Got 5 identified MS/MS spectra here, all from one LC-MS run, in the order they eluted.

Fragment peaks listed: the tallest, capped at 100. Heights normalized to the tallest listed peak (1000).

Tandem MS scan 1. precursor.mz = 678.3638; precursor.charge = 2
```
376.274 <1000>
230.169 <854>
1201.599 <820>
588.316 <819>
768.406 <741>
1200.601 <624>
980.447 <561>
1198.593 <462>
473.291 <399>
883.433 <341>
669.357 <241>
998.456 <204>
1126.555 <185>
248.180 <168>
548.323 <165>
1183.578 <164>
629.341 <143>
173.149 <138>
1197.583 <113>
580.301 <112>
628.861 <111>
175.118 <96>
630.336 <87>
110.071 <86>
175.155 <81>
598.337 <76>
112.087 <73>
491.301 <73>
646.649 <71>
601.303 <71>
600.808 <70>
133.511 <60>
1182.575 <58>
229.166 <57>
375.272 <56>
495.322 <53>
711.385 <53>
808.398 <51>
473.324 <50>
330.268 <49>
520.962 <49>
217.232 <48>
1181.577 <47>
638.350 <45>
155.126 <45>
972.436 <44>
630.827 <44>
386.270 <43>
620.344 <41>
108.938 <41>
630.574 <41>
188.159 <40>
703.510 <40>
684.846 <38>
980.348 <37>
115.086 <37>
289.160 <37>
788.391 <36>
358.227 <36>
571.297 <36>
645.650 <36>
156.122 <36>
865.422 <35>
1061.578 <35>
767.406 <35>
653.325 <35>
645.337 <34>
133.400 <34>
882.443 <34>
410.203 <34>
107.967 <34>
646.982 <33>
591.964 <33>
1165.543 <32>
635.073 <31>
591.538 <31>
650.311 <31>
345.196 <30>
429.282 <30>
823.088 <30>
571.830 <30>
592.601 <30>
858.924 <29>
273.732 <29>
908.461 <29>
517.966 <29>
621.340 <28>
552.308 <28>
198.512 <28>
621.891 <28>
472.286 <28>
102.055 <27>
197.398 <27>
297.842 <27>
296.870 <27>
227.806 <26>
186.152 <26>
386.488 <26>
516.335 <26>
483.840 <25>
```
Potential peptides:
1. K[TMT6plex]DDGYGDK[TMT6plex] | very likely, 85%
2. [TMT6plex]-KDDGYGDK[TMT6plex] | long shot, 5%
Bonds covered: 7 of 7
Peak assignments (top candidate): 230.169 (tag ion), 330.268 (a1), 376.274 (y1), 473.291 (b2), 491.301 (y2), 548.323 (y3), 588.316 (b3), 645.337 (b4), 669.357 (prec-H2O^2), 711.385 (y4), 768.406 (y5), 808.398 (b5), 865.422 (b6), 883.433 (y6), 980.447 (b7), 998.456 (y7)

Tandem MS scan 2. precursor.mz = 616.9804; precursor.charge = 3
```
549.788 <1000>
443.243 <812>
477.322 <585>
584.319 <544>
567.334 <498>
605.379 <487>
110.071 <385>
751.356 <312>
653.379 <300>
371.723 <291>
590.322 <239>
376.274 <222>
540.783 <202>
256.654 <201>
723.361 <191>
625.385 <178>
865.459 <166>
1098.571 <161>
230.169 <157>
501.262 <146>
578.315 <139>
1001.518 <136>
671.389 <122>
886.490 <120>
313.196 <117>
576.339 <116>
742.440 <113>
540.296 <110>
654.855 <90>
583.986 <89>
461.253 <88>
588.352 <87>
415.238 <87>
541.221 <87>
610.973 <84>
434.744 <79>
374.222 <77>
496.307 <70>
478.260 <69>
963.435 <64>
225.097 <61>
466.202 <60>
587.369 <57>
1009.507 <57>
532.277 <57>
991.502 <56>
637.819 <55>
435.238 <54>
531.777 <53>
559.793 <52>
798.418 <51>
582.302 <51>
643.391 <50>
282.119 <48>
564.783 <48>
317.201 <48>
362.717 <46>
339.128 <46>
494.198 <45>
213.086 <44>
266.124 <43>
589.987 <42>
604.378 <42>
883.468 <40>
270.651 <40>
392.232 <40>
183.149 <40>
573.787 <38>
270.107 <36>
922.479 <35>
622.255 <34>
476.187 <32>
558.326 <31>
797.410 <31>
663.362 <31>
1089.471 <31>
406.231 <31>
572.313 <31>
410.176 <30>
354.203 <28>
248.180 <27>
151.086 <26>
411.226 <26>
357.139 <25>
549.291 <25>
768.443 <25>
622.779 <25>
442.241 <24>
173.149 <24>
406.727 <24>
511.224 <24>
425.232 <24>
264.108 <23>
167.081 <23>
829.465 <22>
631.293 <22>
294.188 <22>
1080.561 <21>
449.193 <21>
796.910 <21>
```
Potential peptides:
1. [TMT6plex]-SGS[Phospho]PLPN[Deamidated]GSHQTK[TMT6plex] | very likely, 90%
Bonds covered: 11 of 12
Peak assignments: 110.071 (imm. H), 213.086 (internal PN[Deamidated]), 225.097 (internal SH), 230.169 (tag ion), 264.108 (internal GSH-H2O), 266.124 (internal HQ), 270.107 (internal PN[Deamidated]G), 282.119 (internal GSH), 294.188 (y3-H2O^2), 317.201 (b1), 357.139 (internal PN[Deamidated]GS), 362.717 (y4-H2O^2), 371.723 (y4^2), 374.222 (b2), 376.274 (y1), 406.231 (y5-H2O^2), 406.727 (y5-NH3^2), 410.176 (internal GSHQ), 415.238 (y5^2), 434.744 (y6-H2O^2), 435.238 (y6-NH3^2), 443.243 (b3-H3PO4), 477.322 (y2), 494.198 (internal PN[Deamidated]GSH), 501.262 (y7^2), 540.296 (b4-H3PO4), 540.783 (y8-H2O^2), 541.221 (b3), 549.788 (y8^2), 573.787 (b10-H3PO4^2), 584.319 (prec-H3PO4^3), 587.369 (y3-H2O), 588.352 (y3-NH3), 605.379 (y3), 610.973 (prec-H2O^3), 622.255 (internal PN[Deamidated]GSHQ), 622.779 (b10^2), 637.819 (b11-H3PO4^2), 653.379 (b5-H3PO4), 654.855 (y10^2), 723.361 (a5), 742.440 (y4), 751.356 (b5), 829.465 (y5), 865.459 (b7-H3PO4), 886.490 (y6), 922.479 (b8-H3PO4), 963.435 (b7), 1001.518 (y7), 1009.507 (b9-H3PO4), 1080.561 (y8-H2O), 1089.471 (b9-H2O), 1098.571 (y8)

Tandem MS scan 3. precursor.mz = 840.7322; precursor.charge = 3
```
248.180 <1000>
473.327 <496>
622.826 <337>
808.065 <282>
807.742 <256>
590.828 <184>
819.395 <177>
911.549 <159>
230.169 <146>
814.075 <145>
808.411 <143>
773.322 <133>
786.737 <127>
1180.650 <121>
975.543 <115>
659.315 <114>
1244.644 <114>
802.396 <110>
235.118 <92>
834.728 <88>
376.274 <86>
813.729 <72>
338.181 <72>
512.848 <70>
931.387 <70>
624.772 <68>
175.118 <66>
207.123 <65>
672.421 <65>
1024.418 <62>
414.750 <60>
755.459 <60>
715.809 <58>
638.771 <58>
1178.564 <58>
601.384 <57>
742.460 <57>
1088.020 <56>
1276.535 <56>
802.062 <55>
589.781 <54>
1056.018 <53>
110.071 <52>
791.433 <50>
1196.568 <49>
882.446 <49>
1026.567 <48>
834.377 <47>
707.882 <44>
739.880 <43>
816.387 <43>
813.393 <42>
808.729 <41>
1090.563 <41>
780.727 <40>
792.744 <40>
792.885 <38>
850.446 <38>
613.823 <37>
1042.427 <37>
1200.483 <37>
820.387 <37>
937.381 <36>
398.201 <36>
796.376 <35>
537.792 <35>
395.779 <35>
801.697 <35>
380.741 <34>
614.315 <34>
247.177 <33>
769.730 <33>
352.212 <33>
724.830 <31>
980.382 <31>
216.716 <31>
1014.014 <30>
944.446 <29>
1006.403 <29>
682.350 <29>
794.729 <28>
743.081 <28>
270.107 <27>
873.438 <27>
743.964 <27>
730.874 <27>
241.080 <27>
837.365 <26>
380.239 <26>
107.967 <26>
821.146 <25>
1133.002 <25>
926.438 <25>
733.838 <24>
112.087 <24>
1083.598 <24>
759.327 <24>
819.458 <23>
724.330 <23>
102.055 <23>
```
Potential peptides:
1. [TMT6plex]-DGT[Phospho]SSPTSPHPGN[Deamidated]GVM[Oxidation]AQPK[TMT6plex] | very likely, 90%
Bonds covered: 10 of 19
Peak assignments: 110.071 (imm. H), 230.169 (tag ion), 270.107 (internal PGN[Deamidated]), 376.274 (y1), 473.327 (y2), 589.781 (b10-H3PO4^2), 590.828 (y10-CH4SO^2), 601.384 (y3), 614.315 (y10-NH3^2), 622.826 (y10^2), 638.771 (b10^2), 659.315 (b5-H3PO4), 672.421 (y4), 707.882 (y12-CH4SO^2), 715.809 (b12^2), 724.330 (b13-H3PO4^2), 724.830 (b13-H3PO4^2 isotope), 739.880 (y12^2), 755.459 (y5-CH4SO), 773.322 (b13^2), 808.065 (prec-H3PO4^3), 819.395 (prec-CH4SO^3), 819.458 (y5), 834.728 (prec-H2O^3), 850.446 (y15-CH4SO^2), 873.438 (y15-H2O^2), 882.446 (y15^2), 911.549 (y7-CH4SO), 937.381 (b7-H2O), 944.446 (b8-H3PO4), 975.543 (y7), 1026.567 (y8-CH4SO), 1042.427 (b8), 1083.598 (y9-CH4SO), 1090.563 (y8), 1178.564 (b10-H3PO4), 1180.650 (y10-CH4SO), 1244.644 (y10), 1276.535 (b10)

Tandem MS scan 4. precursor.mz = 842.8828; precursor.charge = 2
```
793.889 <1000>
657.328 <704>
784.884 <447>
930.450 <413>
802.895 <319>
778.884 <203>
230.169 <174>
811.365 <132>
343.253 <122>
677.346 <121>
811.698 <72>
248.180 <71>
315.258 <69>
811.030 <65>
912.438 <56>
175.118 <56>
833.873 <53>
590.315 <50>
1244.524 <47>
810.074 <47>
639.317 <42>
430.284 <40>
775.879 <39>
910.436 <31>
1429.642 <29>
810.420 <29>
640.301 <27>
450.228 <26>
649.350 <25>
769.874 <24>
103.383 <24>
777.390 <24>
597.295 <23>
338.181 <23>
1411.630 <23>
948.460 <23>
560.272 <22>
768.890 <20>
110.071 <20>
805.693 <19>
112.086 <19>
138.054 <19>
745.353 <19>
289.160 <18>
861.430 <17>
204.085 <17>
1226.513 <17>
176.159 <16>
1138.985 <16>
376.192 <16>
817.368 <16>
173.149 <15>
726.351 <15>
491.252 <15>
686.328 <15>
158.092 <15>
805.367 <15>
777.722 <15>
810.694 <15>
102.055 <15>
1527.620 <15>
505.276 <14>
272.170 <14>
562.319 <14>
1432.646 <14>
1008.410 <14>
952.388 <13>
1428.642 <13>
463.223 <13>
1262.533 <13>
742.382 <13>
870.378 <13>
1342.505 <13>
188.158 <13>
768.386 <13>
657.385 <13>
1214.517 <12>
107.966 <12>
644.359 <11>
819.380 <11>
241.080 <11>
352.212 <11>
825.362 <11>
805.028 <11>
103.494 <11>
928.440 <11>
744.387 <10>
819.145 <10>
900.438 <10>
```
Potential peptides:
1. [TMT6plex]-ISC[Carbamidomethyl]SPSS[Phospho]PPSSGGR | near certain, 99%
Bonds covered: 11 of 13
Peak assignments: 112.086 (imm. R-NH3), 158.092 (y1-NH3), 175.118 (y1), 230.169 (tag ion), 289.160 (y3), 315.258 (a1), 343.253 (b1), 376.192 (y4), 430.284 (b2), 463.223 (y5), 560.272 (y6), 562.319 (a3), 590.315 (b3), 639.317 (y7-H2O), 640.301 (y7-NH3), 649.350 (a4), 657.328 (y7), 677.346 (b4), 726.351 (y8-H3PO4), 793.889 (prec-H3PO4^2), 833.873 (prec-H2O^2), 861.430 (b6), 910.436 (y10-H3PO4), 930.450 (b7-H3PO4), 1008.410 (y10), 1244.524 (y13-H3PO4), 1342.505 (y13)

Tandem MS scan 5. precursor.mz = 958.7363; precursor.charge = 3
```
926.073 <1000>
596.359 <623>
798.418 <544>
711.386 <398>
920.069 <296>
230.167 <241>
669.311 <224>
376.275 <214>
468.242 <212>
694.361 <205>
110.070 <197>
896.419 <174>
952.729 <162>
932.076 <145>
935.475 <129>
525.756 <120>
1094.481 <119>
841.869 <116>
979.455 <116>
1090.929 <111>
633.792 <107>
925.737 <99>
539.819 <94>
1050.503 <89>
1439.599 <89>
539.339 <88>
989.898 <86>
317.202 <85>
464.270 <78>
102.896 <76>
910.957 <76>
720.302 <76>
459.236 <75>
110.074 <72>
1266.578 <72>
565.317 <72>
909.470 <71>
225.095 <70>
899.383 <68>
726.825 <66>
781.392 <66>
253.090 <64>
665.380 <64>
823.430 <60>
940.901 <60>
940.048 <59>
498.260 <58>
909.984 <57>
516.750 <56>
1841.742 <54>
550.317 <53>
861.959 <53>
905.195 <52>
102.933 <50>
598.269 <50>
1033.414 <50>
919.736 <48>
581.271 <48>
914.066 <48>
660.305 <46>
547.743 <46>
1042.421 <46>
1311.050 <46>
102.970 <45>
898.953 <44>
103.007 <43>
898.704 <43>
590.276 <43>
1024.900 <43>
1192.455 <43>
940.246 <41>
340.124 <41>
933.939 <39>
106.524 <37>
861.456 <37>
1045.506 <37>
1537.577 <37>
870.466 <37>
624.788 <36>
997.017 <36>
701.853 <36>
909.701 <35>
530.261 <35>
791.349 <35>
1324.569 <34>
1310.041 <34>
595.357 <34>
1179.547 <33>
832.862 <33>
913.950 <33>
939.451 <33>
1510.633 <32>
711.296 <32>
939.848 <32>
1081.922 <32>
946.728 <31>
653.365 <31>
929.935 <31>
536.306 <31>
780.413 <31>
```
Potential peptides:
1. [TMT6plex]-SFTESDT[Phospho]DTEDASEDHSN[Deamidated]GYK[TMT6plex] | very likely, 90%
Bonds covered: 20 of 20
Peak assignments: 110.070 (imm. H), 317.202 (b1), 340.124 (internal DHS), 376.275 (y1), 459.236 (y6-H2O^2), 464.270 (b2), 468.242 (y6^2), 516.750 (y7-H2O^2), 525.756 (y7^2), 539.339 (y2), 565.317 (b3), 581.271 (y8-H2O^2), 590.276 (y8^2), 596.359 (y3), 624.788 (y9-H2O^2), 633.792 (y9^2), 660.305 (y10-H2O^2), 669.311 (y10^2), 694.361 (b4), 711.386 (y4), 726.825 (y11^2), 780.413 (y5-H2O), 781.392 (b5), 791.349 (y12^2), 798.418 (y5), 832.862 (y13-H2O^2), 841.869 (y13^2), 896.419 (b6), 899.383 (y14^2), 926.073 (prec-H3PO4^3), 935.475 (y6), 940.901 (y15-H3PO4^2), 952.729 (prec-H2O^3), 979.455 (b7-H3PO4), 989.898 (y15^2), 1033.414 (b17-H3PO4^2), 1050.503 (y7), 1081.922 (y17-H2O^2), 1090.929 (y17^2), 1094.481 (b8-H3PO4), 1179.547 (y8), 1192.455 (b8), 1266.578 (y9), 1324.569 (b10-H3PO4), 1439.599 (b11-H3PO4), 1510.633 (b12-H3PO4), 1537.577 (b11), 1841.742 (b15-H3PO4)

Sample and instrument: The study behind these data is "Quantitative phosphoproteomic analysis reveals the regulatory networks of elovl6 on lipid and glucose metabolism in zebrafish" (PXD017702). The analysed material came from Danio rerio. Sample details: material: liver; extract: IMAC phosphopeptide enrichment; tmt mix: wild type and elovl6 knockout livers. The peptides come from proteins digested with trypsin. Instrument: Q Exactive Plus, HCD.